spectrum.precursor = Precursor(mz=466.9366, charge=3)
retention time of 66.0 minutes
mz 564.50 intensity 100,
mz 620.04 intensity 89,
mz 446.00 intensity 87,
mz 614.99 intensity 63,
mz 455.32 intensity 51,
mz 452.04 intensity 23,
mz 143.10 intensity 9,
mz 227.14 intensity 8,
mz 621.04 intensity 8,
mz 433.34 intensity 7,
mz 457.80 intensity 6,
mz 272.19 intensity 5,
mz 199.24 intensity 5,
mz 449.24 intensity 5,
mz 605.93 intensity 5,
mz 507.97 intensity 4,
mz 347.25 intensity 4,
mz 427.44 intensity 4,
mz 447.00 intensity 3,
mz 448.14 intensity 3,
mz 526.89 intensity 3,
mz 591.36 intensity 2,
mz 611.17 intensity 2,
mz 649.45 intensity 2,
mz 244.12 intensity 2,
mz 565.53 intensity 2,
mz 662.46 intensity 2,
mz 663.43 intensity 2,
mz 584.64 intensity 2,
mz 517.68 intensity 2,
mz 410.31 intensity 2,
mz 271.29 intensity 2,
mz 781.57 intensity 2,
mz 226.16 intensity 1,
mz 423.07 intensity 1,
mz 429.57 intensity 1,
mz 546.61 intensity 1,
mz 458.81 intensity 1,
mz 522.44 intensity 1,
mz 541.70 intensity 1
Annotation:
- y3, 347.25
- y5, 591.36
- y9++, 507.97
- y10++, 564.50
- y11++, 614.99
- b2, 272.19
- b9++, 526.89
- y11-H2O++, 605.93
- a1, 143.10
- a2, 244.12
Candidate: [+57.0215]-LTLRPVAEDLSK (confidence 85%) or another sequence or form (confidence 15%)
Modified residues: carbamidomethylation on the N-terminus
Formula: C61H107N17O20
Mass error: +0.1 ppm
Matched intensity: 38%
Cleavages seen: 5 of 11
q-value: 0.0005
Source protein: Phosphoglycerate kinase (pgk, A6QF82)
Location: 72-83
Neutral mass: 1397.788 Da
Order not fixed by the main ion series: R4-A7, E8-D9, L10-K12

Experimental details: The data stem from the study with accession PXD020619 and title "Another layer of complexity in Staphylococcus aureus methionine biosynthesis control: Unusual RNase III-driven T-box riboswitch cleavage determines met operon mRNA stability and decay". The origin of the sample is Staphylococcus aureus subsp. aureus str. Newman. Sample conditions: strain: Newman; material: cells; medium: chemically defined medium without methionine; treatment: methionine addition after methionine deprivation; dose: 10 mM methionine; time: 60 min after methionine addition; method: Orbitrap Elite, label-free. Proteolytic enzyme: trypsin. Peptides were fragmented with CID. Fragment tolerance: 0.5 m/z.